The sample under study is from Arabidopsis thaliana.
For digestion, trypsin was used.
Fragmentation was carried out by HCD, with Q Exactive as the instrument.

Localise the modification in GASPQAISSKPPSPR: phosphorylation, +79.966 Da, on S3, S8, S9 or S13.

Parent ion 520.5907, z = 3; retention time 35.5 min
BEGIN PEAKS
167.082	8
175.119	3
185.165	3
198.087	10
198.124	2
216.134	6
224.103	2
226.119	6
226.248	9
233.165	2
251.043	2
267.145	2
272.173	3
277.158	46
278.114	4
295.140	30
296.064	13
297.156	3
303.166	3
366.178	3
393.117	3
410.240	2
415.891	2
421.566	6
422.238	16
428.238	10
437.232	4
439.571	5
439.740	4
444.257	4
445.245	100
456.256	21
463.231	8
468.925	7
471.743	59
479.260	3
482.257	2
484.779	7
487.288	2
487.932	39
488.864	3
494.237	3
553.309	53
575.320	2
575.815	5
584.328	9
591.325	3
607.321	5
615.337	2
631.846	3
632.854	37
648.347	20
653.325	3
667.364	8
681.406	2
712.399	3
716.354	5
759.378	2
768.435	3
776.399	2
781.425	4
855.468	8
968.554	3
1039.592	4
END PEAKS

The site is S3, and the peptide is written GAS(+79.97)PQAISSKPPSPR. For b3 at 296.064, y8²⁺ at 428.238 and y12²⁺ at 632.854, S3 gives a match and placement on S8 gives none. Placement on S3 fits b3 at 296.064, y8²⁺ at 428.238 and y12²⁺ at 632.854; placement on S9 does not. S3 accounts for y5²⁺ at 277.158, y5 at 553.309 and y12²⁺ at 632.854, which S13 cannot do.

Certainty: 0.99
Peak labels: [(175.119, "y1"), (198.087, "b3-H3PO4"), (198.124, "int. PQ-CO"), (216.134, "int. SK"), (226.119, "int. PQ"), (272.173, "y2"), (277.158, "y5²⁺"), (295.140, "b4-H3PO4"), (296.064, "b3"), (297.156, "int. PQA"), (303.166, "int. SSK"), (393.117, "b4"), (410.240, "int. PQAI"), (422.238, "y12³⁺"), (428.238, "y8²⁺"), (456.256, "y4"), (484.779, "y9²⁺"), (487.932, "precursor-H3PO4³⁺"), (494.237, "b6-H3PO4"), (553.309, "y5"), (575.320, "y11-H2O²⁺"), (575.815, "y11-NH3²⁺"), (584.328, "y11²⁺"), (607.321, "b7-H3PO4"), (632.854, "y12²⁺"), (667.364, "y13-H3PO4²⁺"), (681.406, "y6"), (716.354, "y13²⁺"), (768.435, "y7"), (855.468, "y8"), (968.554, "y9"), (1039.592, "y10")]